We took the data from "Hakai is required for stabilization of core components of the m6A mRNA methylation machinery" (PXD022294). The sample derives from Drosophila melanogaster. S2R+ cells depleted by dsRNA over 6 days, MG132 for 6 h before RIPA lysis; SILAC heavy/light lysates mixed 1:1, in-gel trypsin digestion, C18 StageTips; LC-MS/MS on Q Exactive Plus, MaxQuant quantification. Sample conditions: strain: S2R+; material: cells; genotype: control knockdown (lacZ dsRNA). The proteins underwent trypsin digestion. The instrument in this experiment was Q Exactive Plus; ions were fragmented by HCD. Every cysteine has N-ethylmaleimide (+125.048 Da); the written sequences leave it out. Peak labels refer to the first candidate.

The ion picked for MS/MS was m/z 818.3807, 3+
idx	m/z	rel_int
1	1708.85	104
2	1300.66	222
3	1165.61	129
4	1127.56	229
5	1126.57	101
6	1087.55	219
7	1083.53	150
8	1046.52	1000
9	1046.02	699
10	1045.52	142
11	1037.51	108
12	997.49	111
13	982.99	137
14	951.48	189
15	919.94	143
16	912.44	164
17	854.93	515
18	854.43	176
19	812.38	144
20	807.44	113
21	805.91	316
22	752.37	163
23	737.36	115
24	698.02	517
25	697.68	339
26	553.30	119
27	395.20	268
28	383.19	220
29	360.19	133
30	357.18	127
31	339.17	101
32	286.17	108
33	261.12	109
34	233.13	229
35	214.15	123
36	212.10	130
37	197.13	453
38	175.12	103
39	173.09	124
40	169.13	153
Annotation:
* 1087.55 = y8
* 1300.66 = y10 +NV
* 805.91 = y13++ +PNV
* 919.94 = y14++ +C
* 214.15 = a2
* 812.38 = precursor-H2O+++
Candidate: QLEEDCPNVNVNCLEDKIK, tentative, 60% or anything else, tentative, 40%
Measured neutral mass: 2452.120 Da